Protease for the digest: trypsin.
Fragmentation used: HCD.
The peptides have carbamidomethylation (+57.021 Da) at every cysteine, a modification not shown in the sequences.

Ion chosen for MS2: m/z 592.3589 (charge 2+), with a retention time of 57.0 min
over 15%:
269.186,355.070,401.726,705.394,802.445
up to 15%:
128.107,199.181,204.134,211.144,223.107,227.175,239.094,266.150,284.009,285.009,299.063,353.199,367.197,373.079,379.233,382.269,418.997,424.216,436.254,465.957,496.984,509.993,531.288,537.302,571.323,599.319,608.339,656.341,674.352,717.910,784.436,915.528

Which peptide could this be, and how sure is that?
(ac)-LIIPPALGYGK
Match confidence: 99%
Other possibilities: nothing close

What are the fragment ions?
204.134 is y2; 367.197 is y3; 424.216 is y4; 537.302 is y5; 608.339 is y6; 705.394 is y7; 353.199 is y7++; 802.445 is y8; 401.726 is y8++; 915.528 is y9; 269.186 is b2; 382.269 is b3; 128.107 is a1; 199.181 is internal II-CO; 211.144 is internal IP; 227.175 is internal II; 266.150 is internal PPA; 379.233 is internal IPPA; 436.254 is internal PPALG; 599.319 is internal PPALGY

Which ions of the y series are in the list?
y2, y3, y4, y5, y6, y7, y8 and y9.

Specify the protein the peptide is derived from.
Peptidyl-prolyl cis-trans isomerase FKBP14 (FKBP14, Q9NWM8), residues 103 to 113.

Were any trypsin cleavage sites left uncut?
There are none.